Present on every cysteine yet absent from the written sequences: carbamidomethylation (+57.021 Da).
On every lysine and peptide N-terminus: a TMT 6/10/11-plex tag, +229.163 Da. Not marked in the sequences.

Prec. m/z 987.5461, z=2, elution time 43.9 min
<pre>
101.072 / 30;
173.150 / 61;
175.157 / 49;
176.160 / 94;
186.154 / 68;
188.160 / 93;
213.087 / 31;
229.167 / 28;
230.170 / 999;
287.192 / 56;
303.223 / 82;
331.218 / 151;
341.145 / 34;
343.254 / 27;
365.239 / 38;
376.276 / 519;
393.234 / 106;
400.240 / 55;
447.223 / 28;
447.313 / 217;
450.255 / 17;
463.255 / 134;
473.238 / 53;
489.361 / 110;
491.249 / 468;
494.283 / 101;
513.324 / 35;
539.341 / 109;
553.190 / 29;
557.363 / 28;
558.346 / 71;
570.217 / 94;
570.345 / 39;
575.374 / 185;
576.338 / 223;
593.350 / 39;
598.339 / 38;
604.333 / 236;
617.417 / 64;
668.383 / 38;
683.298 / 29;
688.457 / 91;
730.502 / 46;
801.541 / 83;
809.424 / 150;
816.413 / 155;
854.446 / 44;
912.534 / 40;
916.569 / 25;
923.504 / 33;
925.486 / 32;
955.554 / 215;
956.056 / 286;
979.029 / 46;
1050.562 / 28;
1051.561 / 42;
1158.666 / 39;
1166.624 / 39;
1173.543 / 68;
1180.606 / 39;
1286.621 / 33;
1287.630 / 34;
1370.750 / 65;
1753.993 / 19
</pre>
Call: TCLPDQNDIIQAK
Probability correct: 0.99
Formula: C79[13C]8H146N20[15N]2O27S | Calculated mass: 1973.0658 Da | Precursor mass error: +6.0 ppm | Intensity explained: 64% | Bond coverage: 10 of 12 | Precursor neutral mass: 1973.078 Da | Residues the ladder does not order: P4-D5, Q6-N7
Labelled peaks:
- Imm-Q, 101.072
- int PD, 213.087
- cleaved tag, 230.170
- a_1, 303.223
- b_1, 331.218
- int PDQ, 341.145
- y_1, 376.276
- y_2, 447.313
- a_2, 463.255
- b_2-H2O, 473.238
- b_2, 491.249
- y_3-H2O, 557.363
- y_3-NH3, 558.346
- int PDQND, 570.217
- y_3, 575.374
- a_3, 576.338
- b_3, 604.333
- int PDQNDI, 683.298
- y_4, 688.457
- y_5, 801.541
- b_5, 816.413
- y_6, 916.569
- prec-NH3++, 979.029
- y_8, 1158.666
- b_8, 1173.543
- b_9, 1286.621
- b_9 isotope, 1287.630
- y_10, 1370.750

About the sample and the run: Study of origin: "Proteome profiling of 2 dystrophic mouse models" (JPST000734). The specimen is from Mus musculus. Cleaved with trypsin. MS/MS on Q Exactive, fragmentation by HCD.